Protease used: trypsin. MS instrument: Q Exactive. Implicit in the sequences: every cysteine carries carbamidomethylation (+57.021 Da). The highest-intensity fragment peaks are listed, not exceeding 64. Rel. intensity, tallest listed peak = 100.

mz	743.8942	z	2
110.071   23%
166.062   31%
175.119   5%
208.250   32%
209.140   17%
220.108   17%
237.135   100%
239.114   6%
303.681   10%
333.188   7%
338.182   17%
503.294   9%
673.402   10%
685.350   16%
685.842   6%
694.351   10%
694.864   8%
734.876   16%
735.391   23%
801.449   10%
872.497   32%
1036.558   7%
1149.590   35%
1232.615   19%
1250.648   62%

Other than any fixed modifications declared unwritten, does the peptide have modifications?
No.

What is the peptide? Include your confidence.
#1 VHTNYAQAVAVTGR, probability 99%

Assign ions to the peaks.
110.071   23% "imm. H"
166.062   31% "none"
175.119   5% "y1"
208.250   32% "none"
209.140   17% "a2"
220.108   17% "none"
237.135   100% "b2"
239.114   6% "internal HT"
303.681   10% "none"
333.188   7% "y3"
338.182   17% "b3"
503.294   9% "y5"
673.402   10% "y7"
685.350   16% "y13-H2O++"
685.842   6% "y13-NH3++"
694.351   10% "y13++"
694.864   8% "none"
734.876   16% "precursor-H2O++"
735.391   23% "precursor-NH3++"
801.449   10% "y8"
872.497   32% "y9"
1036.558   7% "none"
1149.590   35% "y11"
1232.615   19% "none"
1250.648   62% "y12"